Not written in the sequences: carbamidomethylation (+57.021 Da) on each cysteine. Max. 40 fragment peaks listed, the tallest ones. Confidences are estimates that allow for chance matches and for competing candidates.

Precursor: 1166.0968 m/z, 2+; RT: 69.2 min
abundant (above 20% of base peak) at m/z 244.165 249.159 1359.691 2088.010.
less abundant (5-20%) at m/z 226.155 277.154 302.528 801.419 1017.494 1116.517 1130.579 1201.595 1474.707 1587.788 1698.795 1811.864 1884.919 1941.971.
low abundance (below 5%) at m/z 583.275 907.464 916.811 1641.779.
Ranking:
#1 YILGPAELDGTAITDASAGRDPK [confident, 99%]
Calculated mass: 2330.1754 Da
Matched intensity: 89%
Cleavages seen: 11 of 22
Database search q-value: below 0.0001
Ion assignments:
m/z 244.165: y(2)
m/z 801.419: y(8)
m/z 1017.494: y(10)
m/z 1359.691: y(14)
m/z 1474.707: y(15)
m/z 1587.788: y(16)
m/z 1884.919: y(19)
m/z 1941.971: y(20)
m/z 277.154: b(2)
m/z 1130.579: b(11)
m/z 1201.595: b(12)
m/z 2088.010: b(21)
m/z 226.155: y(2)-H2O
m/z 1698.795: y(17)-H2O
m/z 249.159: a(2)

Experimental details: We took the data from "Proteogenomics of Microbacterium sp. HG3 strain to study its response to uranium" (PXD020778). The sample was obtained from Microbacterium sp. Sample details: strain: HG3. Proteins were subjected to digestion with trypsin. The data come from Q Exactive HF.